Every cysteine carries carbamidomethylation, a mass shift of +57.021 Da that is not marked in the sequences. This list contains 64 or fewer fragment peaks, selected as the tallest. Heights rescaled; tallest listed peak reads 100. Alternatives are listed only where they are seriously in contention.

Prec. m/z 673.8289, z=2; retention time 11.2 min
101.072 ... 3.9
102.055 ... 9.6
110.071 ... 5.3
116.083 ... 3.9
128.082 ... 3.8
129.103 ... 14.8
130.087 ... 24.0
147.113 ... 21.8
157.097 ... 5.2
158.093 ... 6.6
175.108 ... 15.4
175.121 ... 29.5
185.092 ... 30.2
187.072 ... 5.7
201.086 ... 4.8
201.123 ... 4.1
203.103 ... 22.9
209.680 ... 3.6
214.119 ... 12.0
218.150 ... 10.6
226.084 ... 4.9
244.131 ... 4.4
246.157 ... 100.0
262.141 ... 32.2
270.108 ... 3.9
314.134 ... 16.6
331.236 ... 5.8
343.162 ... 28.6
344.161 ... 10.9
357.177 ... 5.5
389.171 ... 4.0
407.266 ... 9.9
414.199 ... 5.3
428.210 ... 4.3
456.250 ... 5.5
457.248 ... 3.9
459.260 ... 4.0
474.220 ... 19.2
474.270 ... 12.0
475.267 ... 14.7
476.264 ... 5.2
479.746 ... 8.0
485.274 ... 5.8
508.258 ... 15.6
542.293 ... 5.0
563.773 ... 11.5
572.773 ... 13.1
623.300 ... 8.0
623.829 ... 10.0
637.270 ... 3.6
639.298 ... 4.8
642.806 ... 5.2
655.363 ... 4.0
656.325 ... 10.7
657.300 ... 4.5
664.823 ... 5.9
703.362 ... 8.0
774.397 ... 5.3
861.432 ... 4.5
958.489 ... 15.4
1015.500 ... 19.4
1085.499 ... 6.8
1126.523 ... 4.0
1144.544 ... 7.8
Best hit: TTEGPSATKPDDK, 99%
Modifications: none
Elemental formula: C55H91N15O24
Error: +5.3 ppm
Share of listed intensity explained: 51%
Backbone bonds with an ion: 10 of 12
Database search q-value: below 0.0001
Protein match: Microtubule-associated protein 6 (Map6, Q7TSJ2)
Protein positions: 541-553
Protein's organism: Mus musculus
Measured neutral mass: 1345.643 Da
Peaks accounted for: 102.06 = E immonium; 129.10 = y1-H2O; 130.09 = y1-NH3; 147.11 = y1; 175.11 = a2; 185.09 = b2-H2O; 187.07 = internal-EG; 203.10 = b2; 244.13 = y2-H2O; 262.14 = y2; 314.13 = b3-H2O; 357.18 = internal-PSAT; 389.17 = b4; 428.21 = b9-H2O(2+); 474.22 = y4; 479.75 = y9(2+); 485.27 = internal-PSATK; 508.26 = y10(2+); 563.77 = y11-H2O(2+); 572.77 = y11(2+); 623.30 = y12(2+); 664.82 = precursor-H2O(2+); 703.36 = y6; 774.40 = y7; 861.43 = y8; 958.49 = y9; 1015.50 = y10; 1085.50 = b11; 1126.52 = y11-H2O; 1144.54 = y11

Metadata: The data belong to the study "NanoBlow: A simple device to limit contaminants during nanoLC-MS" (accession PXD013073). Species: Mus musculus. Conditions of this sample: material: brain tryptic digest; dose: 100 ng peptide injected. The proteins underwent trypsin digestion. Acquisition details: instrument Q Exactive, fragmentation HCD.